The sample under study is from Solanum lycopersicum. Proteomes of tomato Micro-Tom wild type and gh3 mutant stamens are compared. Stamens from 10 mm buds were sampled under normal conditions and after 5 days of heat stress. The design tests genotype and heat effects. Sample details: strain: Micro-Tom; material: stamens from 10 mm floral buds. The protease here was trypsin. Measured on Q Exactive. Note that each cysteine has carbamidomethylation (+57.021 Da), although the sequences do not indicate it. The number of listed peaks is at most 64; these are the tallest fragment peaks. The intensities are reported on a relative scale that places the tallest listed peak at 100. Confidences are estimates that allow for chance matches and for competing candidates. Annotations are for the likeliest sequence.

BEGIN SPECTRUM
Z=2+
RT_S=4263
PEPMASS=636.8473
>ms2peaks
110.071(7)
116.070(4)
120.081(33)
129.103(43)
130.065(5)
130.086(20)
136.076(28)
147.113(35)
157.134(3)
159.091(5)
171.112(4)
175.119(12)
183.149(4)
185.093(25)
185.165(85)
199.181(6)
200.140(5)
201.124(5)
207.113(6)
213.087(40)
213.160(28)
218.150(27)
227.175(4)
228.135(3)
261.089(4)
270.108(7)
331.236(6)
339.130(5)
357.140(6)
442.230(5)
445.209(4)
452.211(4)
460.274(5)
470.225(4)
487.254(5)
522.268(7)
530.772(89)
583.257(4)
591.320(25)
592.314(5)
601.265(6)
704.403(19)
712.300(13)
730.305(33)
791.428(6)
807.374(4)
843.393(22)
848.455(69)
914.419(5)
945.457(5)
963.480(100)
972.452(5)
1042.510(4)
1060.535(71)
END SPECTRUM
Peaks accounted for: 147.113 [y1 +K], 218.150 [y2 +A], 331.236 [y3 +I], 460.274 [y4 +E], 591.320 [y5 +M], 704.403 [y6 +L], 791.428 [y7 +S], 848.455 [y8 +G], 963.480 [y9 +D], 1060.535 [y10 +P], 530.772 [y10^2], 213.160 [b2 +VL], 129.103 [y1-18], 130.086 [y1-17], 200.140 [y2-18], 201.124 [y2-17], 185.165 [a2], 185.093 [PD-28 internal], 213.087 [PD internal], 261.089 [ME internal], 270.108 [PDG internal], 357.140 [PDGS internal], 445.209 [MEIA internal], 470.225 [PDGSL internal], 601.265 [PDGSLM internal]
Plausible peptides:
#1 VLPDGSLMEIAK (very strong)
Elemental formula: C56H97N13O18S; Calculated mass: 1271.6795 Da; Precursor error: +0.4 ppm; Protein match: Enoyl-[acyl-carrier-protein] reductase [NADH], chloroplastic (LOC101252237, A0A3Q7IJL4); Residues: 147-158; Observed mass: 1271.680 Da; Stretches of unproven order: V1-L2